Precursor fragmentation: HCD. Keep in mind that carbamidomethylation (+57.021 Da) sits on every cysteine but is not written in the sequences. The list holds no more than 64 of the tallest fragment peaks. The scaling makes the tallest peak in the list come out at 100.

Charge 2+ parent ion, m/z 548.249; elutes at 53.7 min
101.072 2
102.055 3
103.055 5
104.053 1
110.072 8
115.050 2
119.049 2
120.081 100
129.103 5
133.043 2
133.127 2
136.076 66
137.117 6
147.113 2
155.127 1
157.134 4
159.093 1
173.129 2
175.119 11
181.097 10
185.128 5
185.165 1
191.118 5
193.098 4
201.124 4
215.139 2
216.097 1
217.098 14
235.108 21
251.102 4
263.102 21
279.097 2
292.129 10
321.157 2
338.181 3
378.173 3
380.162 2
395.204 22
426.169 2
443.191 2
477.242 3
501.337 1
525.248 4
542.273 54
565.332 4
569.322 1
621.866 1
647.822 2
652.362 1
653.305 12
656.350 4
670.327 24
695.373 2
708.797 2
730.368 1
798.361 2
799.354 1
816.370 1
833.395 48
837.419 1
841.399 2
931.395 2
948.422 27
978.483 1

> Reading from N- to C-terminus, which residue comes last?
Arginine (R)

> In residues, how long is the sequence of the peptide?
Length: 8 residues.

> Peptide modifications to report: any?
No, there is none to report.

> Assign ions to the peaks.
175.119 y(1) | 338.181 y(2) | 395.204 y(3) | 542.273 y(4) | 670.327 y(5) | 833.395 y(6) | 948.422 y(7) | 263.102 b(2) | 426.169 b(3) | 321.157 y(2)-NH3 | 378.173 y(3)-NH3 | 525.248 y(4)-NH3 | 653.305 y(5)-NH3 | 816.370 y(6)-NH3 | 931.395 y(7)-NH3 | 235.108 a(2) | 251.102 int(DY-CO) | 279.097 int(DY) | 292.129 int(YQ) | 101.072 Imm-Q | 120.081 Imm-F | 136.076 Imm-Y

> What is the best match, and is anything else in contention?
FDYQFGYR
Conf.: very strong, 99%

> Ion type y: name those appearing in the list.
y1, y2, y3, y4, y5, y6 and y7.

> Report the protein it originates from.
La-related protein 1 (LARP1, Q6PKG0), residues 359 to 366.

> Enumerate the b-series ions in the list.
b2 and b3.